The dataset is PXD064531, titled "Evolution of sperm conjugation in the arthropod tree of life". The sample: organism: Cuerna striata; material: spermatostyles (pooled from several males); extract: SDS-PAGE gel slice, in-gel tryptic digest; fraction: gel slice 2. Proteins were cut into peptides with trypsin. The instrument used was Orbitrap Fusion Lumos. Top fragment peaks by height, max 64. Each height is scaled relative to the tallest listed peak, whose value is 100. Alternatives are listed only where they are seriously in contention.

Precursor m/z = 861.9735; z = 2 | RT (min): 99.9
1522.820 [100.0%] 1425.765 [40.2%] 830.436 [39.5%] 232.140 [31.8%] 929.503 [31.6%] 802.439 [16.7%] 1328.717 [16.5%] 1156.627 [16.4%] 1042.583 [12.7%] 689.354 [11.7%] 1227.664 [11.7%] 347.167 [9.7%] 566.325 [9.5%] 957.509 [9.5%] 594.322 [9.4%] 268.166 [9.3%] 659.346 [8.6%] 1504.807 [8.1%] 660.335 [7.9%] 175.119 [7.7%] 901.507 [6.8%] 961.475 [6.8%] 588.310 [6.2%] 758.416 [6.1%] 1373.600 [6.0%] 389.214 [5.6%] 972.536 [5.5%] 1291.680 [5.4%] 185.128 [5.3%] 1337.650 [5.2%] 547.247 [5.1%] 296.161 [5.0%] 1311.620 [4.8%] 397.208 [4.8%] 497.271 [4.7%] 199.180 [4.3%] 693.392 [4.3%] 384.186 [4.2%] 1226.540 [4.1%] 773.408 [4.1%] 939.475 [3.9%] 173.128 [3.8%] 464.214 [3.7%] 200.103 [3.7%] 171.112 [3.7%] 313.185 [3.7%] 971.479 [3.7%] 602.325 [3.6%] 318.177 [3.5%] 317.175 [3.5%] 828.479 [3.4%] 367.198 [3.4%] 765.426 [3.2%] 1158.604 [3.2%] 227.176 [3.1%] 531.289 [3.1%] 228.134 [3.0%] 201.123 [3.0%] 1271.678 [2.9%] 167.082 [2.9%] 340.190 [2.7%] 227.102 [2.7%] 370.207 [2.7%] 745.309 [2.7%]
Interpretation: LSPPTANLVGLLAEN(+0.98)GR [very strong, 99%]
Theoretical neutral mass: 1721.9312 Da | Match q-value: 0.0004 | Neutral mass: 1721.932 Da
Peak assignments:
  1522.82 y15
  1425.77 y14
  830.44 y8
  232.14 y2
  929.50 y9
  1328.72 y13
  1156.63 y11
  1042.58 y10
  1227.66 y12
  347.17 y3
  594.32 internal PPTANL
  1504.81 y15-H2O
  660.34 y6
  175.12 y1
  185.13 internal LA
  547.25 y5
  296.16 internal PPT
  497.27 internal PTANL
  199.18 internal LL-CO
  384.19 internal PTAN
  773.41 y7
  173.13 a2
  171.11 internal GL
  367.20 internal PPTA
  227.18 internal LL
  228.13 internal NL
  201.12 b2